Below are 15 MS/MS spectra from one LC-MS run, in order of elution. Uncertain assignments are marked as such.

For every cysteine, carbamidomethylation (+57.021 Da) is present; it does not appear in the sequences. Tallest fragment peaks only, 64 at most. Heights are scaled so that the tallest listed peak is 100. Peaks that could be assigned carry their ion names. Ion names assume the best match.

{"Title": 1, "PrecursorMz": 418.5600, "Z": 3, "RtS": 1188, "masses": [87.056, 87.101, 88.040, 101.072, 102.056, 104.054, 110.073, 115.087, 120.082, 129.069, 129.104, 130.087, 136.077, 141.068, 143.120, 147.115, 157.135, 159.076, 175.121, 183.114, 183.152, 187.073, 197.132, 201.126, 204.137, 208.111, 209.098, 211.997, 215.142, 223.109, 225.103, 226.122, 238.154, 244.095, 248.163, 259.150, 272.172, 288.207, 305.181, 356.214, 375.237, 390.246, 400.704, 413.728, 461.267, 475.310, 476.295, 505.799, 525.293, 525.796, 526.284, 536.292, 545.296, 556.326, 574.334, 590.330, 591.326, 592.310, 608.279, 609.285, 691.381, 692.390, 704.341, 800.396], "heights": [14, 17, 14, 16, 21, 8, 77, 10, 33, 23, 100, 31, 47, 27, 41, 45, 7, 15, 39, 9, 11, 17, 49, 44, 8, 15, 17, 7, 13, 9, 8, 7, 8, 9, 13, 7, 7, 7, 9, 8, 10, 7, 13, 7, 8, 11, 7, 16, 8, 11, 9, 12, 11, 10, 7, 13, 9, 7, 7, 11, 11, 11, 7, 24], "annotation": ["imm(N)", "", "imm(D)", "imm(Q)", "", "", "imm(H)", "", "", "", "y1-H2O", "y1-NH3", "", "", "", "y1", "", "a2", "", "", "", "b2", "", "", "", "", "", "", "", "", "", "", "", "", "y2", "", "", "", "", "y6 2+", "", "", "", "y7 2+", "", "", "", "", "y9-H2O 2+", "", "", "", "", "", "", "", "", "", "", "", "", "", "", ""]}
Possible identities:
#1 ADQLDHLNVTK 90%
Taxon: Homo sapiens

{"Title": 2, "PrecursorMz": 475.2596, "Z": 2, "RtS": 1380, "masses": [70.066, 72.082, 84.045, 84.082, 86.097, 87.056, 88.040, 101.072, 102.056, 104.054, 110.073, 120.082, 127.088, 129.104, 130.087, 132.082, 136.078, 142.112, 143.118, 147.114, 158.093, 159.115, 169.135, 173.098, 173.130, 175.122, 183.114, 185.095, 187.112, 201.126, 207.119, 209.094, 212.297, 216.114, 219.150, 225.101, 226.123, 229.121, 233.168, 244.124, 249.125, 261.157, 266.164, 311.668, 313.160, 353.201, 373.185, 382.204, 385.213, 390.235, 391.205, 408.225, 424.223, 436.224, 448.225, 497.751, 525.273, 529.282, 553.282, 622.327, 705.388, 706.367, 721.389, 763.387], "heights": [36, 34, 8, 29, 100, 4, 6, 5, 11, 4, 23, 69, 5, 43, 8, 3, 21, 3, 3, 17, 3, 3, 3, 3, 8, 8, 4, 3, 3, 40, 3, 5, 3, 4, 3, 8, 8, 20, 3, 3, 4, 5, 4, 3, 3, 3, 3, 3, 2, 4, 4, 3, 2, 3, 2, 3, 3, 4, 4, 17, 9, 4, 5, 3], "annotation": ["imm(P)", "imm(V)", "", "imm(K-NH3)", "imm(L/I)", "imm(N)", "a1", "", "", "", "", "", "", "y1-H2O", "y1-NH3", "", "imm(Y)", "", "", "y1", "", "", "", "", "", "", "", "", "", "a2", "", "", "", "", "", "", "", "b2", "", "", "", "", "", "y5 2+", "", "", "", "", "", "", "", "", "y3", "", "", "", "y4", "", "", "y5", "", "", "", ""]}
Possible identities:
#1 DIVPTNYK 70%

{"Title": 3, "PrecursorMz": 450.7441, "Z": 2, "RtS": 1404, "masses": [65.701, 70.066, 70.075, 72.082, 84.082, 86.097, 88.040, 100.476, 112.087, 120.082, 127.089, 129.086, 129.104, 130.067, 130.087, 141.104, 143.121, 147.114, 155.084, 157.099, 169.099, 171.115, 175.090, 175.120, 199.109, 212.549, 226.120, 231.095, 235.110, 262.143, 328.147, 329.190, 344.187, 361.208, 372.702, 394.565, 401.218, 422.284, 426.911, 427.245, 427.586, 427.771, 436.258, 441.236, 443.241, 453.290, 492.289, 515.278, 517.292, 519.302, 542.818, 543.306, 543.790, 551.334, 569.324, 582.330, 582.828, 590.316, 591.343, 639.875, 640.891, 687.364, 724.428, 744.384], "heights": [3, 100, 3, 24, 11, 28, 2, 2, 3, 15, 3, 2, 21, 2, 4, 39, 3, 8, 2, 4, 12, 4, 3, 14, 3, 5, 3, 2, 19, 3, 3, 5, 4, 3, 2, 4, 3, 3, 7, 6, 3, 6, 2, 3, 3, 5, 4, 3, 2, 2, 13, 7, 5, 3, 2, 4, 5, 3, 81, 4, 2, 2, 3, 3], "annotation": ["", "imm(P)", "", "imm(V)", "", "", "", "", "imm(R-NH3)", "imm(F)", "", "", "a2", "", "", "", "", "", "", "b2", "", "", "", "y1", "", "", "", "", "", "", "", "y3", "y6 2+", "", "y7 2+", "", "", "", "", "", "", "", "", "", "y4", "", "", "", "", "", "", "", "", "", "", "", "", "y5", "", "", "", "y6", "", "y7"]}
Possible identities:
#1 GVGPFNPGR 80%

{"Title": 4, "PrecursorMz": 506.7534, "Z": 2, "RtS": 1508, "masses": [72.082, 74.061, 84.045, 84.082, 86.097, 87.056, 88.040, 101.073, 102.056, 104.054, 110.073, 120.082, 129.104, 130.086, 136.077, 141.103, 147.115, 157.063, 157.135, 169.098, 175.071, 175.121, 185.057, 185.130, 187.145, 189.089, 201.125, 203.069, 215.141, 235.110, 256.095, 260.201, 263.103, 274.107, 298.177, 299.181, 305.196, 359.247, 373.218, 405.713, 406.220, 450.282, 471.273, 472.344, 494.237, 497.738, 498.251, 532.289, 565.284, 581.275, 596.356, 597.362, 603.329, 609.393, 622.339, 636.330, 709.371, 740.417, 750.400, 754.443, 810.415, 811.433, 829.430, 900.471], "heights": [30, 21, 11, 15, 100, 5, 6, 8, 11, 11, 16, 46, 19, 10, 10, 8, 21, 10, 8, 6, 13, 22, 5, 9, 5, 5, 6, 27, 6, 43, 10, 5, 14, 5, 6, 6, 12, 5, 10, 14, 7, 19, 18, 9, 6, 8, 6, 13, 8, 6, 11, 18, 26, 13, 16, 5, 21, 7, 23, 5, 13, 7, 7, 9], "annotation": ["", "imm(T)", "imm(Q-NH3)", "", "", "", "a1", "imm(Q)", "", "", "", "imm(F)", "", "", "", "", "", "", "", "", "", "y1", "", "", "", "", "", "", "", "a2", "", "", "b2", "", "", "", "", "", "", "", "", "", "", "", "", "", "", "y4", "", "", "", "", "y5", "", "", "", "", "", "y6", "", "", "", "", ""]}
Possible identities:
#1 DFFAQQTR 65%

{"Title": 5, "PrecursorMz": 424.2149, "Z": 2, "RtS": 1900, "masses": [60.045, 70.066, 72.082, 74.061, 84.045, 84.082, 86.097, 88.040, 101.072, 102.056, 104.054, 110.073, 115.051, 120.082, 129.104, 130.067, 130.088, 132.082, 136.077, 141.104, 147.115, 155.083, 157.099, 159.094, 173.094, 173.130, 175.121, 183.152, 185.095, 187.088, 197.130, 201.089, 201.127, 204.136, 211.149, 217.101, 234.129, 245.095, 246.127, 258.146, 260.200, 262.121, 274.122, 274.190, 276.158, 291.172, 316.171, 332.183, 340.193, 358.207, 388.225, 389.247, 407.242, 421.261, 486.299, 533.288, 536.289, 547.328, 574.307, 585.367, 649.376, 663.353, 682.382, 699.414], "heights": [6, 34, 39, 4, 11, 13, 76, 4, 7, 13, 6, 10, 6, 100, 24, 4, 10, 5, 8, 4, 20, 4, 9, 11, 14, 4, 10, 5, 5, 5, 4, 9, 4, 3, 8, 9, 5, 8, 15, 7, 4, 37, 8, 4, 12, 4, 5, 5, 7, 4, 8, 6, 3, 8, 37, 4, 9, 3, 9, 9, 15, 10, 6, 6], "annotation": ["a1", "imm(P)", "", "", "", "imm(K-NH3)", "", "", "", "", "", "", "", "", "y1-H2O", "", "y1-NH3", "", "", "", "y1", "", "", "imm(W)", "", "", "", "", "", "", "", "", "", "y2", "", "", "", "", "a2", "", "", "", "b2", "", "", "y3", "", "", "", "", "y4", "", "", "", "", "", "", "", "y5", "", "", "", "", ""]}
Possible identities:
#1 SWWPSGK 80%

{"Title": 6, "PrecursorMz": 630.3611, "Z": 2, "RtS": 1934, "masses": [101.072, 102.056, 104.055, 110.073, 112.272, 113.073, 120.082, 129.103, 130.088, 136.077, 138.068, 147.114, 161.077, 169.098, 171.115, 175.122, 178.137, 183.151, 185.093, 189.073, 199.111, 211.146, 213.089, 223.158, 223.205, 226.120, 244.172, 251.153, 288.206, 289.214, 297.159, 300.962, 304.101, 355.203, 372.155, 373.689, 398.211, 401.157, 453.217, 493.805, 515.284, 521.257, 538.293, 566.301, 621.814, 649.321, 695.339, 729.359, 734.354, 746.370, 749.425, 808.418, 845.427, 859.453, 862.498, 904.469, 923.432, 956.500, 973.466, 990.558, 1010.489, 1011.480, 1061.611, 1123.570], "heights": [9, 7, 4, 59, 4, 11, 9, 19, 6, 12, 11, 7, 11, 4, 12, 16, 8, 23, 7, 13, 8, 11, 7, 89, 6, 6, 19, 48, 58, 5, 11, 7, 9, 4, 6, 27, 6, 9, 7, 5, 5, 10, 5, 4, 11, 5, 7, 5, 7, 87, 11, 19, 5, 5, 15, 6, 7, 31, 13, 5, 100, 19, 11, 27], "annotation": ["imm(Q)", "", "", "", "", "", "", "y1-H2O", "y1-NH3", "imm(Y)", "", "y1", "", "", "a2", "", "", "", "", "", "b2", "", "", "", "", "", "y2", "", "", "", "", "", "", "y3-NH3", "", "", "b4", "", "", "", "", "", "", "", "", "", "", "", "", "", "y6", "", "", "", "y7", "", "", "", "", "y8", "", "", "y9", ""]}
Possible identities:
#1 TPAQLYTLQPK 80%

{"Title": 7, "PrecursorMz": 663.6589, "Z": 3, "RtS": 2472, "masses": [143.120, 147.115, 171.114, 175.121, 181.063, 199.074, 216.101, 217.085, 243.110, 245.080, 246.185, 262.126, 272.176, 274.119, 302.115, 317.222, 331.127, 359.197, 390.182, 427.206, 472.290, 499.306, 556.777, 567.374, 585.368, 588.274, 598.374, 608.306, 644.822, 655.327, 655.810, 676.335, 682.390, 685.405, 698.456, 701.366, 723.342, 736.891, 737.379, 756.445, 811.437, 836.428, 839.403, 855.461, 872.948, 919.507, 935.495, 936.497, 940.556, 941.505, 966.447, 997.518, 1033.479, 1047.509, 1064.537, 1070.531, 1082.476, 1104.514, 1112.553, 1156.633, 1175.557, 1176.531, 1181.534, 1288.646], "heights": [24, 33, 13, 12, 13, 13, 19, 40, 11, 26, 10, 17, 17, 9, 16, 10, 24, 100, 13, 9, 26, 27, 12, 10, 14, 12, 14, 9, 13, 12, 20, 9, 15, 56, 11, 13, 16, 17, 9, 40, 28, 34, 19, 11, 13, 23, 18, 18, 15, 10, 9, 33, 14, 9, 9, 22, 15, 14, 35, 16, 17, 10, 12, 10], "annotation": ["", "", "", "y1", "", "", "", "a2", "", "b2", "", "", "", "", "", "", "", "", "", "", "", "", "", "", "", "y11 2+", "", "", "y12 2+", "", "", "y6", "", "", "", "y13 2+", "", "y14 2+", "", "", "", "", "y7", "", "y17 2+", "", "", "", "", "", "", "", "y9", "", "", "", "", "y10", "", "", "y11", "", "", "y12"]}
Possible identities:
#1 DESGQALLAAGHYASDEVR 99%
Taxon: Homo sapiens

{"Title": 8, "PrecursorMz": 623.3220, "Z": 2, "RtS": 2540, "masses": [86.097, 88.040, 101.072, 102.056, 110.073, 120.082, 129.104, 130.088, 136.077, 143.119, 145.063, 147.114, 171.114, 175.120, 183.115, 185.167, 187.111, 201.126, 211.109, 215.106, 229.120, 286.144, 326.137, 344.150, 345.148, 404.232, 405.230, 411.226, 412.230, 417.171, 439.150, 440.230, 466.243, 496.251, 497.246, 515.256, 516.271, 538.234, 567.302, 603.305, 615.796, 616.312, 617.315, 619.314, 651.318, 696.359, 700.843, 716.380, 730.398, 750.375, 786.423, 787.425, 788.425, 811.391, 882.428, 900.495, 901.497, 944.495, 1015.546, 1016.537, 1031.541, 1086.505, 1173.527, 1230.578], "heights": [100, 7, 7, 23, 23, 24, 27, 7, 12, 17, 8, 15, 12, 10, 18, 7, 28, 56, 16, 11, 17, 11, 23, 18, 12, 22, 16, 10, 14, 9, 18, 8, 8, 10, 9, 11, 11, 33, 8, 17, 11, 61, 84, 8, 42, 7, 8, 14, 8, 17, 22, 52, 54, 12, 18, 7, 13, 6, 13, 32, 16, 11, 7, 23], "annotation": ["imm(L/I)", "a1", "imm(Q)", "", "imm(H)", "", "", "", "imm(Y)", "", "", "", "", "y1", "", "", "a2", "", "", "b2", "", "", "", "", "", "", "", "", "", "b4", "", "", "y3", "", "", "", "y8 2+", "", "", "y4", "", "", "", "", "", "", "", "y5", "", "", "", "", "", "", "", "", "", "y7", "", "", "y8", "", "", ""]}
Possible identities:
#1 DVSDLLHQYR 75%

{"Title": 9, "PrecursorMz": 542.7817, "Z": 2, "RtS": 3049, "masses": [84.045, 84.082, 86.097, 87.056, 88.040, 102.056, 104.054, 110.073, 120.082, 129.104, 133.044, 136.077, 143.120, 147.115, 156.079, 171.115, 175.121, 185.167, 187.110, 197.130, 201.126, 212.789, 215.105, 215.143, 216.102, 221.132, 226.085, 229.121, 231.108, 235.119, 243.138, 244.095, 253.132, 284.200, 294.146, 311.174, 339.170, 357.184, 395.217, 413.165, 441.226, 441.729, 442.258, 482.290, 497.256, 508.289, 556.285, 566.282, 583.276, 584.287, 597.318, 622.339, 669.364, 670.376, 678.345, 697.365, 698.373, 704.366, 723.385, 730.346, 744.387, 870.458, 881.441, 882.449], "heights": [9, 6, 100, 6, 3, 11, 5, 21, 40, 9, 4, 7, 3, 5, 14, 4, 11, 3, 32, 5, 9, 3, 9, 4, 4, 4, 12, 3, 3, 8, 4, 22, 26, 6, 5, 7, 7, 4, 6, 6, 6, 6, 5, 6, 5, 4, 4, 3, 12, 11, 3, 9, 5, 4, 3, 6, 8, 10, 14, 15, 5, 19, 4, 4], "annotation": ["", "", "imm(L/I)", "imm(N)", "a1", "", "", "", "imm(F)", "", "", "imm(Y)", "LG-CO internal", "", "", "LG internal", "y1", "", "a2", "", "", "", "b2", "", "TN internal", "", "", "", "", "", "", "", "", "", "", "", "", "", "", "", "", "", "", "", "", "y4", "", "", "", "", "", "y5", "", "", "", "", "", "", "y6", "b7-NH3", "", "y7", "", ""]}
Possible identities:
#1 DVFTNLGYR 98%
Taxon: Homo sapiens

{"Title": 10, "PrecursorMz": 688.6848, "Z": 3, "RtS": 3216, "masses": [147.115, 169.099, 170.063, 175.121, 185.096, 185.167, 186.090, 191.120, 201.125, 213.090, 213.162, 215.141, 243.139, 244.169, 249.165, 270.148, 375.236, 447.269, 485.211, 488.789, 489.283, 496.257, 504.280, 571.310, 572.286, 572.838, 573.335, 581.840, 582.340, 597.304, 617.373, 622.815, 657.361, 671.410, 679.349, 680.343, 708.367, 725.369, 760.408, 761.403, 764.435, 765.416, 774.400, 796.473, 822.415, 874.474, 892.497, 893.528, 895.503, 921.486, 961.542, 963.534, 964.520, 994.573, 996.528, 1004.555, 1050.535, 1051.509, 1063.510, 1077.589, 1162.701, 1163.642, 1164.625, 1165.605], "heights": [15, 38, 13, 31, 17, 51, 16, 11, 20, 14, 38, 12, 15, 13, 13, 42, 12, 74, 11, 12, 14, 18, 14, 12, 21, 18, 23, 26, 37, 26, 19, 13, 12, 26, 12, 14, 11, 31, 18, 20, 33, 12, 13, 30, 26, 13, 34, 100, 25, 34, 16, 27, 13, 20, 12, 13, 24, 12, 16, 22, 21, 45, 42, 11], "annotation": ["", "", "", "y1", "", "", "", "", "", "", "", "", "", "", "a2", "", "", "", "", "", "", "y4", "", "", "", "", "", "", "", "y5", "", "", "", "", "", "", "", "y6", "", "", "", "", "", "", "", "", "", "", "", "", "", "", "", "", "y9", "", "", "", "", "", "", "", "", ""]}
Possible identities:
#1 LYYQLEQETGIQTGYTR via the M+1 peak 75%

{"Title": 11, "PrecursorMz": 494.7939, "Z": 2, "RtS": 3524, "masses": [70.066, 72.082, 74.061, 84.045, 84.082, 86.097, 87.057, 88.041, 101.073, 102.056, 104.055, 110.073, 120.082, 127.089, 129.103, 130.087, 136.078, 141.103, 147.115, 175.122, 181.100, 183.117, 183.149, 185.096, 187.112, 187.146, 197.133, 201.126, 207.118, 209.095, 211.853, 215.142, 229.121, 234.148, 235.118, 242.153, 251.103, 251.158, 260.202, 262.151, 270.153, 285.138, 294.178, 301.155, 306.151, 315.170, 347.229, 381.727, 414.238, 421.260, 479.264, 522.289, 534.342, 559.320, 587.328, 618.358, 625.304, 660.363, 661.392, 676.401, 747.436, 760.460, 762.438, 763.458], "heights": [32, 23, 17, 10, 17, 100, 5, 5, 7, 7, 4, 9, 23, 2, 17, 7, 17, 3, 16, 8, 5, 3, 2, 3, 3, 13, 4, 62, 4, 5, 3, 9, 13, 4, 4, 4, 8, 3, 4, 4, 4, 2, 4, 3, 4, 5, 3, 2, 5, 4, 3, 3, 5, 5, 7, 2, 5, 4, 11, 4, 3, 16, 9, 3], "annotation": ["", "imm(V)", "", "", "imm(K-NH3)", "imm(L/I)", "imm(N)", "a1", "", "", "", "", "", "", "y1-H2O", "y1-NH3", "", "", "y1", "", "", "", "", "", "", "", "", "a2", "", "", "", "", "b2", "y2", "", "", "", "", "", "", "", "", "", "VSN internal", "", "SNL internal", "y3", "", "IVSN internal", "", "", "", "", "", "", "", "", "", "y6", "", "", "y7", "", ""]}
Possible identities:
#1 DIVSNLISK 65%

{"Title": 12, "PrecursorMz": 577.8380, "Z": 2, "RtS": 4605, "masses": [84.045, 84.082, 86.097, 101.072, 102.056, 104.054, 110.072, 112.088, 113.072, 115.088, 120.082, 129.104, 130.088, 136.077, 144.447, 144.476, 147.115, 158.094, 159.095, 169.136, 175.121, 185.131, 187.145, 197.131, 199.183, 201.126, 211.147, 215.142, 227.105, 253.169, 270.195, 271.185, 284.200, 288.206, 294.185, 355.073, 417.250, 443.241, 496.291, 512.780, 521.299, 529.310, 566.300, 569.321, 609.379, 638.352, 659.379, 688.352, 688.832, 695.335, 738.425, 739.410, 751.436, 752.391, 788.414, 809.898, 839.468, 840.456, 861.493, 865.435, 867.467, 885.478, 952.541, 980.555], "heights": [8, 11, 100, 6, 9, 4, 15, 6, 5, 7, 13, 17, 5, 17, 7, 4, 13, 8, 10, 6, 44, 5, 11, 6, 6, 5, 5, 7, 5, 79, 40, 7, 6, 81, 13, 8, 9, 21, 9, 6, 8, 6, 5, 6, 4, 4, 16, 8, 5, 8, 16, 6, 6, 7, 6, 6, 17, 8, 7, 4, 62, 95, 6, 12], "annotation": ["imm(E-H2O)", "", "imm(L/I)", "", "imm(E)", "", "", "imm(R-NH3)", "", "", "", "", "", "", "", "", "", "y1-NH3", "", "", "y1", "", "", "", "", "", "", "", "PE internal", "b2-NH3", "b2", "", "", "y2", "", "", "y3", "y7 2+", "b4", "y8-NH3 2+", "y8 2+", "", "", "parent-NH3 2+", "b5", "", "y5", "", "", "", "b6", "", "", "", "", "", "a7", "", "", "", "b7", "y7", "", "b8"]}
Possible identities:
#1 LRPELEELR 99%
Taxon: Homo sapiens

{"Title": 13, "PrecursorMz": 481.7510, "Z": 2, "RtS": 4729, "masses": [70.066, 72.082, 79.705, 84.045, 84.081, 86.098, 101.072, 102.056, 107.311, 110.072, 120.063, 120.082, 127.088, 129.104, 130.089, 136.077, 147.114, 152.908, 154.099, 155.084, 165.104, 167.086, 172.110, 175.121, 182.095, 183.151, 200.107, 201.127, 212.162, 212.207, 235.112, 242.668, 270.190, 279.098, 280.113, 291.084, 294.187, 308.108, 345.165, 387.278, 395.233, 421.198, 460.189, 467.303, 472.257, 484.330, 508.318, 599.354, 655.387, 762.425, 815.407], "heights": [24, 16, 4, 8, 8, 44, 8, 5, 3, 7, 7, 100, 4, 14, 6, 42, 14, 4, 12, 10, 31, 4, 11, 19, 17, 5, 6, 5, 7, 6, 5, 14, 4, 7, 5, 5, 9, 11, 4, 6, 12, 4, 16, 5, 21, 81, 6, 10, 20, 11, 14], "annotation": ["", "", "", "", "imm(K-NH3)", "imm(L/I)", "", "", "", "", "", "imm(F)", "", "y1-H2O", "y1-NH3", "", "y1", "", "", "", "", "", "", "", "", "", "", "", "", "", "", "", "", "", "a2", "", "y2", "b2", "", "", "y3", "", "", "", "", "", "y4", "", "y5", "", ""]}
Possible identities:
#1 FCFITFK 95%
Taxon: Homo sapiens

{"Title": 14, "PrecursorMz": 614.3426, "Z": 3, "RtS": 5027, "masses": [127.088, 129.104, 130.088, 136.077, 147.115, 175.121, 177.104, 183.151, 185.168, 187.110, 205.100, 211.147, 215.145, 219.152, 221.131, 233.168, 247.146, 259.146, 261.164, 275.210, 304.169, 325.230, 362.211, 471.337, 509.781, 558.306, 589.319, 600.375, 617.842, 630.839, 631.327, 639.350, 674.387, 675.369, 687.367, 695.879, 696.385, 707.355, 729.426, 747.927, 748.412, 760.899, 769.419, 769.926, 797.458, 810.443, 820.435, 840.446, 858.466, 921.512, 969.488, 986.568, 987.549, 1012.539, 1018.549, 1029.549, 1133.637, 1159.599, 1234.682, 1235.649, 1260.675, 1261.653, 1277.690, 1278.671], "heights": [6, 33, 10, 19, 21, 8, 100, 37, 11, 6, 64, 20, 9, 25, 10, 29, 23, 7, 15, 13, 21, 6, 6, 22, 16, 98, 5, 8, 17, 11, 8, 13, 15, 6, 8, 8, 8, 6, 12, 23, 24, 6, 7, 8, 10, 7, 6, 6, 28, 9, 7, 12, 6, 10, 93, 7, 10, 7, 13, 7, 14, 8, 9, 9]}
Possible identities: no reliable match

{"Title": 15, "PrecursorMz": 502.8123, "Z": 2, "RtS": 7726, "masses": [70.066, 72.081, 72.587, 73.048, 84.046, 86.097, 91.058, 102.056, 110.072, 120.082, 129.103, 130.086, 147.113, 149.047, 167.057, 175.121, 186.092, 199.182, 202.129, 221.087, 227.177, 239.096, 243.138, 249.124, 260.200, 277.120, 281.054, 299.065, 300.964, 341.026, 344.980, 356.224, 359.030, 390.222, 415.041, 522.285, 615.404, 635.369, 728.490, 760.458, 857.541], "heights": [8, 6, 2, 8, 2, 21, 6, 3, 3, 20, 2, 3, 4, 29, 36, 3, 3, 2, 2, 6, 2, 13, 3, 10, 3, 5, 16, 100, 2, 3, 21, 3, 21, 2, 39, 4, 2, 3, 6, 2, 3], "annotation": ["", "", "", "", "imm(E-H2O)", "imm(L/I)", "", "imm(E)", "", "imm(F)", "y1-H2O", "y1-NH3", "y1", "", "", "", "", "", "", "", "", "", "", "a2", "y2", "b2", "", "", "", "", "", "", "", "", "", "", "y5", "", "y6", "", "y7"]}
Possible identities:
#1 FELLELLK 80%

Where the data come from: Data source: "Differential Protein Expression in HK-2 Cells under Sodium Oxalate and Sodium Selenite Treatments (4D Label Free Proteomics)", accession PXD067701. Sample species: Homo sapiens. Sample details: strain: HK-2; material: cells. The proteins had been digested by trypsin. Spectra from Q Exactive, fragmentation method HCD.